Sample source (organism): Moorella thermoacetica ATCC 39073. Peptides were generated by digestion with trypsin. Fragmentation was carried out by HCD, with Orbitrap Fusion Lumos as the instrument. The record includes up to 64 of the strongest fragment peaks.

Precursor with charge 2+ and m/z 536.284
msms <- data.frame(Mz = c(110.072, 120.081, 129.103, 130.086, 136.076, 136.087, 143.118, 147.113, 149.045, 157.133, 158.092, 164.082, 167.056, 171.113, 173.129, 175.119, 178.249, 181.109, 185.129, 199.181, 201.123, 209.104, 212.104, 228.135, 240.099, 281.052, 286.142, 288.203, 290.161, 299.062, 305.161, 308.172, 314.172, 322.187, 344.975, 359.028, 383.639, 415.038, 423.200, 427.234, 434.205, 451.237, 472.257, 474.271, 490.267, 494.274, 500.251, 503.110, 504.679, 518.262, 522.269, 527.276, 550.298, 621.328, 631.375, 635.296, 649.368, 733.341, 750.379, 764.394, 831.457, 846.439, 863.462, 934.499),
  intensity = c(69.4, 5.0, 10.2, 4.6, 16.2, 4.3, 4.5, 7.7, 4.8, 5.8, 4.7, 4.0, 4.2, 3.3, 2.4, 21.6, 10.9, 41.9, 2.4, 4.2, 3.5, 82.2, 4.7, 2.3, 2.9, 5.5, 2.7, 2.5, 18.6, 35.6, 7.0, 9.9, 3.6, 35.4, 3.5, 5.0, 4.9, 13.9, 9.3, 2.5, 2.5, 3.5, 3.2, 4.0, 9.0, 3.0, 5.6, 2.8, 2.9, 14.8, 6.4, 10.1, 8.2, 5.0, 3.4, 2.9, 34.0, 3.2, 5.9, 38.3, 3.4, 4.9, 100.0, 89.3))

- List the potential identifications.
  1) HAVDVVEFR (very strong, 99%)

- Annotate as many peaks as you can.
  110.072,imm H
120.081,imm F
143.118,int(AV-CO)
158.092,y(1)-NH3
171.113,int(AV)
175.119,y(1)
181.109,a(2)
209.104,b(2)
212.104,b(4)²⁺
286.142,int(AVD)
290.161,b(3)-H2O
305.161,y(2)-NH3
308.172,b(3)
314.172,int(VDV)
322.187,y(2)
423.200,b(4)
434.205,y(3)-NH3
494.274,a(5)
522.269,b(5)
527.276,precursor-H2O²⁺
550.298,y(4)
649.368,y(5)
750.379,b(7)
764.394,y(6)
846.439,y(7)-NH3
863.462,y(7)
934.499,y(8)

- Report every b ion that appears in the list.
  b2, b3, b4, b5 and b7.

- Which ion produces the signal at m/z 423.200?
  m/z 423.200 is identified as b(4), representing the first 4 residues (HAVD), charge 1+.

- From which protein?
  Isoleucine--tRNA ligase (ileS, Q2RK59), residues 114 to 122; it is shared, with other genes numbering 1.

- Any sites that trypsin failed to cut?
  None present.